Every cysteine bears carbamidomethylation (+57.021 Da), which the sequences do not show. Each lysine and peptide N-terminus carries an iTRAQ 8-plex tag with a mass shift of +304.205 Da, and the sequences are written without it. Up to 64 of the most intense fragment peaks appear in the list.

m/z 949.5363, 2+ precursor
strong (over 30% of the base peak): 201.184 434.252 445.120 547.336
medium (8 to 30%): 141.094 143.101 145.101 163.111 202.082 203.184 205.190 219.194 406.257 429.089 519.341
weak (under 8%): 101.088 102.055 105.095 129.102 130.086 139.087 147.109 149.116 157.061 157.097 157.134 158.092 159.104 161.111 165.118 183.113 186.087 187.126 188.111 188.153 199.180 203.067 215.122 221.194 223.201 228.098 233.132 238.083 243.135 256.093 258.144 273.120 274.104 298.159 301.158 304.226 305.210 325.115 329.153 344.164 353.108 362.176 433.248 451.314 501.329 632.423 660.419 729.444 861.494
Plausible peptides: {"ELISNASDALEK": "90%"}
PTMs: only the fixed ones; Calculated monoisotopic mass: 1897.0618 Da; Error: -2.0 ppm; Bonds covered: 5 of 11; Protein: Heat shock protein 75 kDa, mitochondrial (Trap1, Q5XHZ0); Protein positions: 117-128; Neutral mass: 1897.058 Da; Order taken from the database: S4-N5, A6-E11
What each peak is: 451.314 is y1, 434.252 is b1, 547.336 is b2, 660.419 is b3, 861.494 is b5, 729.444 is b4-H2O, 406.257 is a1, 519.341 is a2, 632.423 is a3, 256.093 is int ASD-H2O, 273.120 is int SNA, 274.104 is int ASD, 102.055 is immonium E, 305.210 is cleaved tag

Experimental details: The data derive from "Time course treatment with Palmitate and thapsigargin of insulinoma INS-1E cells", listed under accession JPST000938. This one is from Rattus rattus. Sample conditions: material: INS-1E insulinoma cells; strain: INS-1E. The digesting enzyme was trypsin. Fragment spectra were generated by HCD and measured on LTQ Orbitrap Velos.